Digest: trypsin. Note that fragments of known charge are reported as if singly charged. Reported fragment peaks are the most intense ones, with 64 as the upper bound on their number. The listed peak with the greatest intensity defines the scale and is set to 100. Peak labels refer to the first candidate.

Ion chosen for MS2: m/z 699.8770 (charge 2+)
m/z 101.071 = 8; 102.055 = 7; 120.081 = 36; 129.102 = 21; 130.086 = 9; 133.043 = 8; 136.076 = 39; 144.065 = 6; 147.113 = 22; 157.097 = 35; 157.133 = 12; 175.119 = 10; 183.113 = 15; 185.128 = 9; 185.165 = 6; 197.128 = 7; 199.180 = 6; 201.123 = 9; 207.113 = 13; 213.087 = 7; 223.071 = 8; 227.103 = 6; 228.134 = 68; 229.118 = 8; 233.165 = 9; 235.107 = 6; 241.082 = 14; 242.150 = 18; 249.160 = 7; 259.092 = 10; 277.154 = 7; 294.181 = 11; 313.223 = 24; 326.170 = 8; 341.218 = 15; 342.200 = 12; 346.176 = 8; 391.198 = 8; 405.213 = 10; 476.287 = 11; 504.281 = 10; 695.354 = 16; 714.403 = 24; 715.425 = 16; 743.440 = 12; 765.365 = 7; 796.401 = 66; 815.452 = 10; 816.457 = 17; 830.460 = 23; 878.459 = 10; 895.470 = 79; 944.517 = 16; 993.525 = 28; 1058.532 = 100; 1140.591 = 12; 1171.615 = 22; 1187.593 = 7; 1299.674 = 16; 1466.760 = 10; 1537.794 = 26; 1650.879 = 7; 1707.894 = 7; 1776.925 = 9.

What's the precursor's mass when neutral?
1397.739 Da = 2 × (m/z − 1.00728).

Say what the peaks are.
101.07 [Imm-Q], 120.08 [Imm-F], 129.10 [a2+], 130.09 [y1-NH3+], 133.04 [Imm-C(cam)], 136.08 [Imm-Y], 147.11 [y1+], 157.10 [b2+], 157.13 [AL-CO internal], 183.11 [VT-H2O internal], 185.13 [AL internal], 201.12 [VT internal], 228.13 [b3+], 242.15 [QL internal], 277.15 [y2-NH3+], 294.18 [y2+], 313.22 [a4+], 341.22 [b4+], 405.21 [GALY internal], 476.29 [a5+], 504.28 [b5+], 695.35 [y5+], 796.40 [y6+], 895.47 [y7+], 1058.53 [y8+], 1171.62 [y9+], 1299.67 [y11+]

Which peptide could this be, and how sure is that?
{"VGALYVTC(cam)QLFK": 0.99}

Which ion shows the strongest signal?
mz=1058.532; ion=y8+; description=the last 8 residues (YVTCQLFK), charge 1+

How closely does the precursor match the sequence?
Error +1.2 ppm vs. calculated m/z 699.8761.

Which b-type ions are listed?
b2, b3, b4 and b5.